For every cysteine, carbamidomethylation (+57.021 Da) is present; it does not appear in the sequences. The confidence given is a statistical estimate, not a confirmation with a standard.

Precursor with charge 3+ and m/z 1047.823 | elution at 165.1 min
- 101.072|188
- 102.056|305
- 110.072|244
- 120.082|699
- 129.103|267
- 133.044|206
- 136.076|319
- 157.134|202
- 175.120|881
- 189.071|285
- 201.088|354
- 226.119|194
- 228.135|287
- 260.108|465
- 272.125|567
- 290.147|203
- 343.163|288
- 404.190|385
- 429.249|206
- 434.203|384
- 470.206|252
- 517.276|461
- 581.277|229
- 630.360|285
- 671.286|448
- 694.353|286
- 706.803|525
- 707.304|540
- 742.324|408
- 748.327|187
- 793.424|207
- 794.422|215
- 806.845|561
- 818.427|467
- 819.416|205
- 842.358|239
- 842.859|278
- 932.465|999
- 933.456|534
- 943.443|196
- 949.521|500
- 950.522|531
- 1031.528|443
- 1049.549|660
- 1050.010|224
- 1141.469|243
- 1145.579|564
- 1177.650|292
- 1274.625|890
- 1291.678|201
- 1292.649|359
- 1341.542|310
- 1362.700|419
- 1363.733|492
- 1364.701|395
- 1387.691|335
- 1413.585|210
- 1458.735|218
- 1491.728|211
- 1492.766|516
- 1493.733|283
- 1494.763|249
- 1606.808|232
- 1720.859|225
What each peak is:
ion	m/z
y(1) +R	175.120
y(2) +D	290.147
y(3) +N	404.190
y(4) +L	517.276
y(5) +L	630.360
y(7) +GM	818.427
y(8) +N	932.465
y(9) +V	1031.528
y(10) +N	1145.579
y(11) +E	1274.625
y(12) +I	1387.691
y(12)²⁺	694.353
y(13) +A	1458.735
b(6)	748.327
b(9) +YET	1141.469
b(11) +AE	1341.542
b(11)²⁺	671.286
b(12)²⁺ +A	706.803
b(13)²⁺ +A	742.324
b(14)²⁺ +E	806.845
b(15)²⁺ +A	842.358
a(1)	133.044
int. GM	189.071
int. AE	201.088
int. LN	228.135
int. AEA	272.125
int. ENV	343.163
immonium E	102.056
immonium H	110.072
immonium F	120.082
immonium Y	136.076
b(12)²⁺ iso1	707.304
b(15)²⁺ iso1	842.859
Peptide: CFGFVHYETAEAAEAAIENVNGMLLNDR
Match probability: 0.99
Formula: C136H205N37O45S2 | Calculated mass: 3140.4332 Da | Share of listed intensity explained: 58% | Backbone bonds with an ion: 18 of 27 | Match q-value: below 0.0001 | From protein: Polyadenylate-binding protein, cytoplasmic and nuclear (PAB1, Q5AI15) | Neutral mass: 3140.447 Da

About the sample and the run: Organism: Candida albicans. Sample details: material: isolated mitochondria; extract: FASP trypsin digest. Proteins were subjected to digestion with trypsin. Acquisition: HCD on LTQ Orbitrap Elite.